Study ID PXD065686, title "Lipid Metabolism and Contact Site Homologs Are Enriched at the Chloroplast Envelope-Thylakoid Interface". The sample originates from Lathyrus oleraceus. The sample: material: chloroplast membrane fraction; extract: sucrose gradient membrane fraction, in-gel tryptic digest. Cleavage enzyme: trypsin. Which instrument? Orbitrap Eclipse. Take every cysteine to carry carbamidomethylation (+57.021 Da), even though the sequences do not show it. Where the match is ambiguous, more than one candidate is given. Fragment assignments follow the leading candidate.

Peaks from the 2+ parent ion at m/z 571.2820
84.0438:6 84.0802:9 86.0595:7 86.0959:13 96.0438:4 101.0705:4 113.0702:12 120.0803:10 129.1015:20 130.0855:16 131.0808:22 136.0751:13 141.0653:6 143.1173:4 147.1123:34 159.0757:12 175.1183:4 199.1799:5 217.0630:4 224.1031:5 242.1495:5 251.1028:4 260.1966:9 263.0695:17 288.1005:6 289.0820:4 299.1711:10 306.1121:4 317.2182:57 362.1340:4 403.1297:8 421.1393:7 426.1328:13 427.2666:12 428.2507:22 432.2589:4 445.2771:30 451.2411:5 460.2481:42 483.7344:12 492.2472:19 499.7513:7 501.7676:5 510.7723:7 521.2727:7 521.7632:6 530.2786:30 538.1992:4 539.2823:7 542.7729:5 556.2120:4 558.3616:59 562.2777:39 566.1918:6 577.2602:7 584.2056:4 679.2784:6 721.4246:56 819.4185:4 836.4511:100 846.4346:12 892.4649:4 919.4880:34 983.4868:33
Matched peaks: 84.0438 is imm. Q-17, 84.0802 is imm. K-17, 86.0959 is imm. L/I, 101.0705 is imm. Q, 129.1015 is y1-18, 130.0855 is y1-17, 131.0808 is a2, 136.0751 is imm. Y, 141.0653 is b2-18, 147.1123 is y1, 159.0757 is b2, 242.1495 is int. LQ, 260.1966 is y2, 263.0695 is int. M[+15.9949]D, 288.1005 is b3-18, 299.1711 is int. LQG, 306.1121 is b3, 317.2182 is y3, 403.1297 is b4-18, 421.1393 is b4, 426.1328 is int. M[+15.9949]DY, 427.2666 is y4-18, 428.2507 is y4-17, 445.2771 is y4, 460.2481 is y8-64^2, 483.7344 is y8-17^2, 492.2472 is y8^2, 510.7723 is y9-64^2, 539.2823 is precursor-64^2, 542.7729 is y9^2, 558.3616 is y5, 562.2777 is precursor-18^2, 566.1918 is b5-18, 584.2056 is b5, 679.2784 is b6-18, 721.4246 is y6, 819.4185 is y7-17, 836.4511 is y7, 919.4880 is y8-64, 983.4868 is y8
Ranking:
  GTM[+15.9949]DYLQGLK, 99%
Modified residues: oxidation on M3 | Calculated monoisotopic mass: 1140.5485 Da | Precursor error: +0.8 ppm | Matched intensity: 83% | Bonds covered: 9 of 9 | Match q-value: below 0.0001 | Protein match: RING-type E3 ubiquitin transferase (KIW84_064611, A0A9D4WAR0)